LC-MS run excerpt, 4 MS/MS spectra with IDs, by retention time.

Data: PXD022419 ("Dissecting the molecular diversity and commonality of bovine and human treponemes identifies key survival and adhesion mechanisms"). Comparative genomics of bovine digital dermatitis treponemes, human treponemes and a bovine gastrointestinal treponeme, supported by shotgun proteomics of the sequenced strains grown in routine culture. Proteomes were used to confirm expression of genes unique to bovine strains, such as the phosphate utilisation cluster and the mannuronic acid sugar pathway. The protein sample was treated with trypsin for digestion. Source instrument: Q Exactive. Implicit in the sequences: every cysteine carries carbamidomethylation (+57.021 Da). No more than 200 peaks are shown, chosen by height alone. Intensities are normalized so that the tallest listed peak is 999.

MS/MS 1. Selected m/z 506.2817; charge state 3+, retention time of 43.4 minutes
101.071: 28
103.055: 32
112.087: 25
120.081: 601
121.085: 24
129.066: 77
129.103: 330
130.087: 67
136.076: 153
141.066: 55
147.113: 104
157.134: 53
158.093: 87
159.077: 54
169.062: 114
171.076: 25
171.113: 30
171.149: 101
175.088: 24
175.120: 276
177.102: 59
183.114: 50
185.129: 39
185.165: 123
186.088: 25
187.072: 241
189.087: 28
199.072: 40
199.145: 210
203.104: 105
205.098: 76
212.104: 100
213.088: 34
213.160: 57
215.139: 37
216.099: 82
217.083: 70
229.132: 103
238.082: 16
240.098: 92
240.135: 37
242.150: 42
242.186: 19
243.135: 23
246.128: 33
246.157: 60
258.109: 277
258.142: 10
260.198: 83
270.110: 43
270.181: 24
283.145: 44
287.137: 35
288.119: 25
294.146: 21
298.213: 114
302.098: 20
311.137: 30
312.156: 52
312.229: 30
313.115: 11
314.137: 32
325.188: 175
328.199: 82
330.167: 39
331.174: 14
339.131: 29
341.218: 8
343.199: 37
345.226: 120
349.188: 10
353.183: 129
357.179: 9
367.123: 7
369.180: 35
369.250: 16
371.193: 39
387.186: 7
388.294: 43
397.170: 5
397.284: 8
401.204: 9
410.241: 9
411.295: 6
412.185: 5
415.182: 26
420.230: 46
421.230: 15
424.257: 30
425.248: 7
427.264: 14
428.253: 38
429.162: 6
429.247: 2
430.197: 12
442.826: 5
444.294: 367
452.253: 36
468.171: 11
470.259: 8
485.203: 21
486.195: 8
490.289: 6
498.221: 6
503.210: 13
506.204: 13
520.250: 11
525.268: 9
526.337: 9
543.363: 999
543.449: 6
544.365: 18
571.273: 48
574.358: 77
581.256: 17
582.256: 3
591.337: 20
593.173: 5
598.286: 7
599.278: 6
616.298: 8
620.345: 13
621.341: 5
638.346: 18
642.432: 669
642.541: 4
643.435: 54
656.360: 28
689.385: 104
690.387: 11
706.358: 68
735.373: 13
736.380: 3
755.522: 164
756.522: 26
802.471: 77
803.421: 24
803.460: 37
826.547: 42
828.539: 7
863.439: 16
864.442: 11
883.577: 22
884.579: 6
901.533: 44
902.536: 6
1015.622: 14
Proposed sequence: TNASELVLDGEKLK
Certainty: 90%
Fragment ions: 147.11 (y(1)); 260.20 (y(2)); 388.29 (y(3)); 574.36 (y(5)); 689.39 (y(6)); 802.47 (y(7)); 901.53 (y(8)); 216.10 (b(2)); 287.14 (b(3)); 503.21 (b(5)); 616.30 (b(6)); 129.10 (y(1)-18); 130.09 (y(1)-17); 242.19 (y(2)-18); 199.07 (b(2)-17); 270.11 (b(3)-17); 485.20 (b(5)-18); 598.29 (b(6)-18); 690.39 (y(6) iso1); 902.54 (y(8) iso1)
Apparently also in the isolation window: EGALVVVVAR/2 at m/z 506.81, with 175.12 (y(1)); 187.07 (b(2)); 246.16 (y(2)); 258.11 (b(3)); 345.23 (y(3)); 371.19 (b(4)); 444.29 (y(4)); 543.36 (y(5)); 642.43 (y(6)); 755.52 (y(7)); 883.58 (y(9))

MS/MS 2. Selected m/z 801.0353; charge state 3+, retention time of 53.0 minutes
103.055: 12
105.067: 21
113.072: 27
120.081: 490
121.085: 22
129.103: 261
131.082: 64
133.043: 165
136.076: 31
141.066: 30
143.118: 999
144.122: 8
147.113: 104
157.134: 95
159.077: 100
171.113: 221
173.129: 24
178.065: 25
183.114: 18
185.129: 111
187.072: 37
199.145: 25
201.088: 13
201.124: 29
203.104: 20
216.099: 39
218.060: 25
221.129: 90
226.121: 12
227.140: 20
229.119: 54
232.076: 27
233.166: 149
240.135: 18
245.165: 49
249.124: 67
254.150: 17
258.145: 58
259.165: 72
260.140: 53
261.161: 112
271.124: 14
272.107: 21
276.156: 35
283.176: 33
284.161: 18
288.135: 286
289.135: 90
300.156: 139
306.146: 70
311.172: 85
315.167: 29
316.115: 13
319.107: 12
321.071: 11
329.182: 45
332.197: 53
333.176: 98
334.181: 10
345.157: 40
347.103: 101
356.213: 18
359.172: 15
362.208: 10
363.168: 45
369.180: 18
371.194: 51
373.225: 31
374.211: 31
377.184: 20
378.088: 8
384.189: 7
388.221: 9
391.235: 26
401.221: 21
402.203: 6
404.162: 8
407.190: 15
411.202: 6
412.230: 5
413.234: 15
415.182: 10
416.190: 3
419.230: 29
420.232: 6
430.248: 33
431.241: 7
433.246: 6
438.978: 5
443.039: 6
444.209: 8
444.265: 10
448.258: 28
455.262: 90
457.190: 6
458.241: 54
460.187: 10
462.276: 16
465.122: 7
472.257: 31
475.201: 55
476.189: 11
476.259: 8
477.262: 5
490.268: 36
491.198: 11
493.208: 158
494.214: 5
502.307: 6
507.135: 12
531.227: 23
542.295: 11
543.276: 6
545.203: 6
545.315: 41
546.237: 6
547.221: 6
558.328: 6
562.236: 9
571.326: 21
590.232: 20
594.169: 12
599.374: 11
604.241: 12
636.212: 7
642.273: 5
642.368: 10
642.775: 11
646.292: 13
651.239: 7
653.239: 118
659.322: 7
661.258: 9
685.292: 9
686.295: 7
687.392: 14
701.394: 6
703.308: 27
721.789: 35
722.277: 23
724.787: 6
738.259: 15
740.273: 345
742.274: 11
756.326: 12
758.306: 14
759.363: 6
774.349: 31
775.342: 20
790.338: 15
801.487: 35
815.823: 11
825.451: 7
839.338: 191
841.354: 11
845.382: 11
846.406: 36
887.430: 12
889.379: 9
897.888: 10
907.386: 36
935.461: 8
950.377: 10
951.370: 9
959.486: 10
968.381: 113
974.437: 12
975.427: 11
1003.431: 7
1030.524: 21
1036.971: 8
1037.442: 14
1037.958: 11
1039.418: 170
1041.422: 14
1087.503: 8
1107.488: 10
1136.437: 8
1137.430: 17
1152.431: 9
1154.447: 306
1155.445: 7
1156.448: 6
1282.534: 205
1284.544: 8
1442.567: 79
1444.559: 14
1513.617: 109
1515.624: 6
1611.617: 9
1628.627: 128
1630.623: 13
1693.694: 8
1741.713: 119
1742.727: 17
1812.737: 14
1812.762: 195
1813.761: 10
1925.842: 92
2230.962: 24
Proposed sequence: GIGTFIALDACKDAEVSCCGEK
Certainty: 99%
Fragment ions: 147.11 (y(1)); 276.16 (y(2)); 333.18 (y(3)); 493.21 (y(4)); 653.24 (y(5)); 740.27 (y(6)); 839.34 (y(7)); 968.38 (y(8)); 1039.42 (y(9)); 1154.45 (y(10)); 1282.53 (y(11)); 1442.57 (y(12)); 721.79 (y(12)^2); 1513.62 (y(13)); 1628.63 (y(14)); 1741.71 (y(15)); 1812.76 (y(16)); 1925.84 (y(17)); 1036.97 (y(18)^2); 2230.96 (y(20)); 171.11 (b(2)); 329.18 (b(4)); 476.26 (b(5)); 129.10 (y(1)-18); 258.15 (y(2)-18); 315.17 (y(3)-18); 475.20 (y(4)-18); 476.19 (y(4)-17); 636.21 (y(5)-17); 950.38 (y(8)-18); 1136.44 (y(10)-18); 1137.43 (y(10)-17); 1611.62 (y(14)-17); 897.89 (y(16)-18^2); 1107.49 (y(20)-17^2); 311.17 (b(4)-18); 458.24 (b(5)-18); 571.33 (b(6)-18); 642.37 (b(7)-18); 143.12 (a(2)); 448.26 (a(5)); 131.08 (int GT-28); 141.07 (int GT-18); 157.13 (int IA-28); 159.08 (int GT); 185.13 (int IA); 187.07 (int DA); 201.09 (int AE); 201.12 (int LD-28); 218.06 (int CG); 221.13 (int TF-28); 229.12 (int LD); 232.08 (int AC); 233.17 (int FI-28); 249.12 (int TF); 261.16 (int FI); 288.14 (int GTF-18); 289.14 (int CK); 300.16 (int ALD); 306.15 (int GTF); 316.12 (int DAE); 321.07 (int CC); 332.20 (int FIA); 347.10 (int DAC); 362.21 (int TFI); 371.19 (int ALDA); 378.09 (int CCG); 404.16 (int CKD); 415.18 (int DAEV); 419.23 (int IGTF); 433.25 (int TFIA); 444.21 (int KDAE); 460.19 (int LDAC); 465.12 (int SCCG); 507.14 (int CCGE); 120.08 (imm. F); 133.04 (imm. C(cam)); 121.09 (imm. F iso1); 144.12 (a(2) iso1); 334.18 (y(3) iso1); 420.23 (int IGTF iso1); 494.21 (y(4) iso1); 1155.45 (y(10) iso1); 1156.45 (y(10) iso2); 1742.73 (y(15) iso1); 1813.76 (y(16) iso1)

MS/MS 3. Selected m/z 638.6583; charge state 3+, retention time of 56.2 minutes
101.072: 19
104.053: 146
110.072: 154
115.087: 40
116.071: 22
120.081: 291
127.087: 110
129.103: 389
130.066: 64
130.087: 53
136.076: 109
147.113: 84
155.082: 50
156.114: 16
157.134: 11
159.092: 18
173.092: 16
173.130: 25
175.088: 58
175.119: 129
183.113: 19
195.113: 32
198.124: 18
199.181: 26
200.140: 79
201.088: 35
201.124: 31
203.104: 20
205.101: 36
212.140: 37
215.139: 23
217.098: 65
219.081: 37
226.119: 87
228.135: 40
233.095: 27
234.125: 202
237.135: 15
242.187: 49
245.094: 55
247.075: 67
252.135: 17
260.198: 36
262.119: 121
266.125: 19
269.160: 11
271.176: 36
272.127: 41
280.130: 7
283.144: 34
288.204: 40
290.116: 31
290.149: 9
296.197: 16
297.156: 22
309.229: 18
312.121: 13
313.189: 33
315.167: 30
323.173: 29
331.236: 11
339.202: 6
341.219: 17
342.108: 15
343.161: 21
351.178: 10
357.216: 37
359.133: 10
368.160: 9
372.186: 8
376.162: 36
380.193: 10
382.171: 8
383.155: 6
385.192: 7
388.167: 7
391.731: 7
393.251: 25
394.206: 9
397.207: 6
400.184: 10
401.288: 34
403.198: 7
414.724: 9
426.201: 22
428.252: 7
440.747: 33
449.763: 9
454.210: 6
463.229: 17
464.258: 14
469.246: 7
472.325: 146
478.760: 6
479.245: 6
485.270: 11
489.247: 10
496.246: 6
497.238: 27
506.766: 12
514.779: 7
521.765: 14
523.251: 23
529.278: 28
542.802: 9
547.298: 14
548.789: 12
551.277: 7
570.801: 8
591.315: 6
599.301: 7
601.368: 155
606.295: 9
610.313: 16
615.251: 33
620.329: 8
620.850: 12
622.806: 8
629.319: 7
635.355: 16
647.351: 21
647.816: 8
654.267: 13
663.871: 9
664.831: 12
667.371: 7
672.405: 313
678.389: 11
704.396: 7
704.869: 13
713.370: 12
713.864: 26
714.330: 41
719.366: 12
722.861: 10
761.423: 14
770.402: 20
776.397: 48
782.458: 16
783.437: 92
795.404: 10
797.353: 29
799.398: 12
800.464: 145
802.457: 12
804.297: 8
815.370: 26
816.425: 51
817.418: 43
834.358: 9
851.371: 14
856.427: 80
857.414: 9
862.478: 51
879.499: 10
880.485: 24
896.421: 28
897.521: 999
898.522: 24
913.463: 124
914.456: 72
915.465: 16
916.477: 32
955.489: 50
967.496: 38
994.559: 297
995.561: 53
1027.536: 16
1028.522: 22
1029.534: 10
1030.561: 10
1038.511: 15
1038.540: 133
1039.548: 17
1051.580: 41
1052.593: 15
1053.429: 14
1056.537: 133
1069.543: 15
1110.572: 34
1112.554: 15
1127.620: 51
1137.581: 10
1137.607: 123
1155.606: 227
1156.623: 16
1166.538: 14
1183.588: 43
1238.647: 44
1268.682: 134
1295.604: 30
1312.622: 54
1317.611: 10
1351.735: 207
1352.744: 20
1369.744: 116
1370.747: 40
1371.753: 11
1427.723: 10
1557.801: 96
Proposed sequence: NFNLIENGVHEANMAIK
Certainty: 99%
Fragment ions: 147.11 (y(1)); 260.20 (y(2)); 331.24 (y(3)); 647.35 (y(6)); 776.40 (y(7)); 913.46 (y(8)); 506.77 (y(9)^2); 1069.54 (y(10)); 1183.59 (y(11)); 1312.62 (y(12)); 713.37 (y(13)^2); 262.12 (b(2)); 376.16 (b(3)); 489.25 (b(4)); 129.10 (y(1)-18); 130.09 (y(1)-17); 380.19 (y(7)-17^2); 896.42 (y(8)-17); 1295.60 (y(12)-17); 647.82 (y(12)-18^2); 245.09 (b(2)-17); 359.13 (b(3)-17); 234.13 (a(2)); 104.05 (imm. M); 110.07 (imm. H); 120.08 (imm. F)
Apparently also in the isolation window: LKDAYGAHVTVITMGPPQAEAILR/4 at m/z 638.60, with 175.12 (y(1)); 242.19 (b(2)); 288.20 (y(2)); 357.22 (b(3)); 401.29 (y(3)); 428.25 (b(4)); 472.33 (y(4)); 591.32 (b(5)); 601.37 (y(5)); 672.41 (y(6)); 800.46 (y(7)); 856.43 (b(8)); 897.52 (y(8)); 1369.74 (b(13)); 1557.80 (b(15))

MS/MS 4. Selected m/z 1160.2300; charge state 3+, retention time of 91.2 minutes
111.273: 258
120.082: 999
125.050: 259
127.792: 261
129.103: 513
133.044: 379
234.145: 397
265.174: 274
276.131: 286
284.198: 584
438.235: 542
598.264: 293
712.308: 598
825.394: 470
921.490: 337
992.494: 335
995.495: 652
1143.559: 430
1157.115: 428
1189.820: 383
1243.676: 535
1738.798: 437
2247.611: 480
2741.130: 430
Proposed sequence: IGLVFQSADAQILGDTVFDDCAFGLLNCGFSK
Certainty: 90%
Fragment ions: 234.15 (y(2)); 438.24 (y(4)); 598.26 (y(5)); 712.31 (y(6)); 825.39 (y(7)); 995.50 (y(9)); 284.20 (b(3)); 1243.68 (b(12)); 129.10 (y(1)-18); 120.08 (imm. F); 133.04 (imm. C(cam))